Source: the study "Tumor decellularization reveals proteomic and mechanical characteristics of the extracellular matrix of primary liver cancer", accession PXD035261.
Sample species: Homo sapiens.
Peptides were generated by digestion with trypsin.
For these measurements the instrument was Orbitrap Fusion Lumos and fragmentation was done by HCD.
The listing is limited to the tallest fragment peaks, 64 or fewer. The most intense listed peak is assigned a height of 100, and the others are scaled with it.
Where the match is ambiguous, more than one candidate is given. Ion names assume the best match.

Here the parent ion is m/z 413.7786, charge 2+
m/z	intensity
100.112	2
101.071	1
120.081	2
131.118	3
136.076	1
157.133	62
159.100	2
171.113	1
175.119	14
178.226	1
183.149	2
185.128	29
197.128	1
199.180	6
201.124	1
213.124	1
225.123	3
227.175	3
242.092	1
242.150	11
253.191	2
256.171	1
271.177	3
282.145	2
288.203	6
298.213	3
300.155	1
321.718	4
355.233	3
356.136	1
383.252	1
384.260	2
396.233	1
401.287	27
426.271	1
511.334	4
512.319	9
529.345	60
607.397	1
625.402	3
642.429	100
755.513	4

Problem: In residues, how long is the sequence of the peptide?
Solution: Peptide length = 7 residues.

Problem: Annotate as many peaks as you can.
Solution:
| m/z | ion |
|---|---|
| 175.119 | y1 |
| 288.203 | y2 |
| 401.287 | y3 |
| 529.345 | y4 |
| 642.429 | y5 |
| 321.718 | y5^2 |
| 755.513 | y6 |
| 185.128 | b2 |
| 298.213 | b3 |
| 426.271 | b4 |
| 271.177 | y2-17 |
| 384.260 | y3-17 |
| 511.334 | y4-18 |
| 512.319 | y4-17 |
| 625.402 | y5-17 |
| 157.133 | a2 |
| 199.180 | internal LL-28 |
| 227.175 | internal LL |
| 242.150 | internal LQ |
| 355.233 | internal LLQ |
| 101.071 | Imm-Q |

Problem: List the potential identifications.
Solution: {"ALLQLLR": 0.99}

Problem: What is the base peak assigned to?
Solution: Peak m/z 642.429 -> y5: the last 5 residues (LQLLR), charge 1+.

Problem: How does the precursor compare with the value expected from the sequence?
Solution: By calculation the m/z is 413.7791, which means an error of -1.2 ppm.

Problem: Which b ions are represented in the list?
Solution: b2, b3 and b4.

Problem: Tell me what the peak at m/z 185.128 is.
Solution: m/z 185.128 is labelled b2, which refers to the first 2 residues (AL), charge 1+.